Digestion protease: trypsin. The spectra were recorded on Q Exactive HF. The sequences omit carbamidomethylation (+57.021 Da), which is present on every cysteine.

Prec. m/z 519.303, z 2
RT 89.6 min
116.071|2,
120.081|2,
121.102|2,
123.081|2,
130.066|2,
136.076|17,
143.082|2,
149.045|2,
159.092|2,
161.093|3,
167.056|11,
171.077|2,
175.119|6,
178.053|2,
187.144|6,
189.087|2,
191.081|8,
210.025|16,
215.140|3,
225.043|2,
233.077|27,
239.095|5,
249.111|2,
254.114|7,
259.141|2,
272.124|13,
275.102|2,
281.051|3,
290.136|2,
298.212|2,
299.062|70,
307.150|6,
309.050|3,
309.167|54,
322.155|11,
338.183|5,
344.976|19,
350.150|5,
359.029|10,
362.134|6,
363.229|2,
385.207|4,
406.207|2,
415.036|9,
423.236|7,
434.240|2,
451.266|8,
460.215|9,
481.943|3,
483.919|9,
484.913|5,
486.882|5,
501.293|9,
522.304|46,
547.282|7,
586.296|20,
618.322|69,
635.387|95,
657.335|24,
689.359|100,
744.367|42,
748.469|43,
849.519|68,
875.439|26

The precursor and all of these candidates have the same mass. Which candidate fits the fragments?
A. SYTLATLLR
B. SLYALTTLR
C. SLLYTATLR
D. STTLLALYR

It's D: STTLLALYR.

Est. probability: 99%
Matched peaks: 175.119 [y1], 338.183 [y2], 451.266 [y3], 522.304 [y4], 635.387 [y5], 748.469 [y6], 849.519 [y7], 189.087 [b2], 290.136 [b3], 434.240 [y3-NH3], 171.077 [b2-H2O], 272.124 [b3-H2O], 385.207 [b4-H2O], 161.093 [a2], 298.212 [internal LLA], 136.076 [imm. Y]